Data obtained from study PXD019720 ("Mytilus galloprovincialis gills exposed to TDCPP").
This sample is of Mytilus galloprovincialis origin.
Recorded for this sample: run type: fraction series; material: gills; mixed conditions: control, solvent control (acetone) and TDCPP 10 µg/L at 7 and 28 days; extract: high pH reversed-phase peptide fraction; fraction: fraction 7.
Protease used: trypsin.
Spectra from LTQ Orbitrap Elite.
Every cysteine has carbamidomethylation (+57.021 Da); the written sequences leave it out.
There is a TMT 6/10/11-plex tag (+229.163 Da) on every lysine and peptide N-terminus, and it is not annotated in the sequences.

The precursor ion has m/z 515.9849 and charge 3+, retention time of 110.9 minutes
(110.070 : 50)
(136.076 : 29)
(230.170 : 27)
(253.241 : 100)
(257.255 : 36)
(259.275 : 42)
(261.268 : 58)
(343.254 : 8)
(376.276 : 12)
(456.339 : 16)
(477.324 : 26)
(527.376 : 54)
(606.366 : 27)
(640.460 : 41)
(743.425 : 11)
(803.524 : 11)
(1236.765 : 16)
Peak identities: y1 +K = 376.276; y2 +T = 477.324; y3 +E = 606.366; y4 +H = 743.425; b1 +L = 343.254; b2 +I = 456.339; b3 +A = 527.376; b4 +L = 640.460; b5 +Y = 803.524; imm H = 110.070; imm Y = 136.076; intact tag = 230.170
Call: LIALYHETK - 0.99
Chemical formula: C67[13C]8H122N14[15N]2O18
Calculated mass: 1544.9332 Da
Precursor mass error: -0.2 ppm
Explained intensity: 55%
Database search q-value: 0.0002
Protein match: 26S proteasome regulatory subunit N6 (MGAL_10B067305, A0A8B6CCJ8)
Taxon: Mytilus galloprovincialis